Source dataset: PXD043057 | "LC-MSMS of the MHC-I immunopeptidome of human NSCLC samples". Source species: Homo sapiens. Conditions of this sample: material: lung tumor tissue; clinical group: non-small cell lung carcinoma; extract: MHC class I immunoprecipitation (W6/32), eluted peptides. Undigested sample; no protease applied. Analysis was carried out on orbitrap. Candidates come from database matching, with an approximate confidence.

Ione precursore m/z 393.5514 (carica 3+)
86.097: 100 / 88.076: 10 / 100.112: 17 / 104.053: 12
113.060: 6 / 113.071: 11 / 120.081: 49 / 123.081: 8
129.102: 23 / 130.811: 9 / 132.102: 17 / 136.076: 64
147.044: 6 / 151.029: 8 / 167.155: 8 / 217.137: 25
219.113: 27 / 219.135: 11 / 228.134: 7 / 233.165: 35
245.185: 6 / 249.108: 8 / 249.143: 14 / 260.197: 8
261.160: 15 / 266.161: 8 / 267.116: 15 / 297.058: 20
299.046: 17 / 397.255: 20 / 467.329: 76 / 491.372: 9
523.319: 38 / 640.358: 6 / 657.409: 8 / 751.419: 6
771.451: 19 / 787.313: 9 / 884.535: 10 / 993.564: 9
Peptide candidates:
* YMINFIHKL | 99%
Modified residues: none | Theoretical neutral mass: 1177.6318 Da | Mass error: +0.5 ppm | Matched intensity: 50% | Order not shown by the fragments: Y1-M2, F5-I6
Ions assigned:
86.097 immonium L/I
104.053 immonium M
120.081 immonium F
132.102 y1
136.076 immonium Y
228.134 internal IN
233.165 internal FI-CO
260.197 y2
261.160 internal FI
266.161 internal HK
267.116 a2
397.255 y3
657.409 y5
771.451 y6
884.535 y7